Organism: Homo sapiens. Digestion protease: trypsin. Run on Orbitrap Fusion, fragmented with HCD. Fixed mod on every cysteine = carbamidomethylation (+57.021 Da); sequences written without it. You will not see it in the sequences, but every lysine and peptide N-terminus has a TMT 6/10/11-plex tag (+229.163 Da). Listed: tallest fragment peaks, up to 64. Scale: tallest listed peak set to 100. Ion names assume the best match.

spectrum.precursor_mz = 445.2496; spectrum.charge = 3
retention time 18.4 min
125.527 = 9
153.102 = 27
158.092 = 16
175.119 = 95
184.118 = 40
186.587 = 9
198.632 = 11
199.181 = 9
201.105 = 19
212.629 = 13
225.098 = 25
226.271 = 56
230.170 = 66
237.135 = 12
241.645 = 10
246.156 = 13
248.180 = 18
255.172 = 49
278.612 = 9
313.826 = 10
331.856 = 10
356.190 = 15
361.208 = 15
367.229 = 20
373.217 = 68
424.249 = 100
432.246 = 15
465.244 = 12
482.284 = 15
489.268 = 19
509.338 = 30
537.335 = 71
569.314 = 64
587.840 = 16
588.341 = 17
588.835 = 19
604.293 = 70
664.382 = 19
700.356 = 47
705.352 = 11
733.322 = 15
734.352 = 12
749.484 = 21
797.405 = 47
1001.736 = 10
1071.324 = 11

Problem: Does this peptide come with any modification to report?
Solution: No, there is none to report.

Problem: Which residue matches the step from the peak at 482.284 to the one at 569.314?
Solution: For a gap of 87.030, the match is serine (S), with residue mass 87.032.

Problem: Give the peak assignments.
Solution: 175.119 [y1], 246.156 [y2], 482.284 [y4], 241.645 [y4(2+)], 569.314 [y5], 700.356 [y6], 797.405 [y7], 367.229 [b1], 184.118 [b1(2+)], 424.249 [b2], 212.629 [b2(2+)], 537.335 [b3], 158.092 [y1-17], 509.338 [a3], 225.098 [internal-SH], 237.135 [internal-HV], 230.170 [intact tag]

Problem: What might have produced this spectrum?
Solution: HGIPMSHVAR - 99%

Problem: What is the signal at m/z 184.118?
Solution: Identity of m/z 184.118: b1(2+) - the first residue (H), charge 2+.

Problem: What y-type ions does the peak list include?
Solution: y1, y2, y4, y5, y6 and y7.

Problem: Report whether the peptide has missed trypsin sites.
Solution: Zero.